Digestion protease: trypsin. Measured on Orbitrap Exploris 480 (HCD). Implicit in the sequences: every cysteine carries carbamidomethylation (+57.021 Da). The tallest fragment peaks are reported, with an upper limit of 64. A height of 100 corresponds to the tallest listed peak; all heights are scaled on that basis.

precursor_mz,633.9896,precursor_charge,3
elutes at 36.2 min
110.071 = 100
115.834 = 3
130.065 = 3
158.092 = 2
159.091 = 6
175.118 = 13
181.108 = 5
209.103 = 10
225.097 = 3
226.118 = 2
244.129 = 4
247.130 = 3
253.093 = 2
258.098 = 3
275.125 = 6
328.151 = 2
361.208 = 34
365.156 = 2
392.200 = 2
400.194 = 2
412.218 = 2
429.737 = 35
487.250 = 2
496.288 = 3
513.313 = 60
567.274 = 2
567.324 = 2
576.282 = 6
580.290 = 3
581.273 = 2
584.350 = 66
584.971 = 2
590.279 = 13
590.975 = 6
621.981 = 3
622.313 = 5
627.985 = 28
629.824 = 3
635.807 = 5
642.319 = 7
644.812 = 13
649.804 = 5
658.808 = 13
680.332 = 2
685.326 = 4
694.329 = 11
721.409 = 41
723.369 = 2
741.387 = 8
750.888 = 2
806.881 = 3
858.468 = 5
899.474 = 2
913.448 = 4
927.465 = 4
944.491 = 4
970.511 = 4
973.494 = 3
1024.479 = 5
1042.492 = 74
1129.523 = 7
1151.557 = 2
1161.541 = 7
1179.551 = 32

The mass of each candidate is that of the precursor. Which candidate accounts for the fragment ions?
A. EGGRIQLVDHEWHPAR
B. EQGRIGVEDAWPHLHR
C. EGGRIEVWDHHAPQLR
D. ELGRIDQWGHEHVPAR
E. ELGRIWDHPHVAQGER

EGGRIEVWDHHAPQLR, choice C.

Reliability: 99%
Labelled peaks: immonium H = 110.071 | y1-NH3 = 158.092 | immonium W = 159.091 | y1 = 175.118 | int. HA-CO = 181.108 | int. HA = 209.103 | int. DH-CO = 225.097 | int. PQ = 226.118 | int. HH-CO = 247.130 | int. DH = 253.093 | int. HH = 275.125 | y6²⁺ = 361.208 | b4 = 400.194 | y7²⁺ = 429.737 | y8²⁺ = 487.250 | y4-NH3 = 496.288 | y4 = 513.313 | y5-NH3 = 567.324 | y9²⁺ = 580.290 | b10-H2O²⁺ = 581.273 | y5 = 584.350 | b10²⁺ = 590.279 | y15³⁺ = 590.975 | parent-H2O³⁺ = 627.985 | y10²⁺ = 629.824 | b6 = 642.319 | b11-H2O²⁺ = 649.804 | b11²⁺ = 658.808 | b12-H2O²⁺ = 685.326 | b12²⁺ = 694.329 | y6 = 721.409 | b7 = 741.387 | y12²⁺ = 750.888 | b14²⁺ = 806.881 | y7 = 858.468 | a8 = 899.474 | b8 = 927.465 | y8 = 973.494 | b9-H2O = 1024.479 | b9 = 1042.492 | a10 = 1151.557 | b10-H2O = 1161.541 | b10 = 1179.551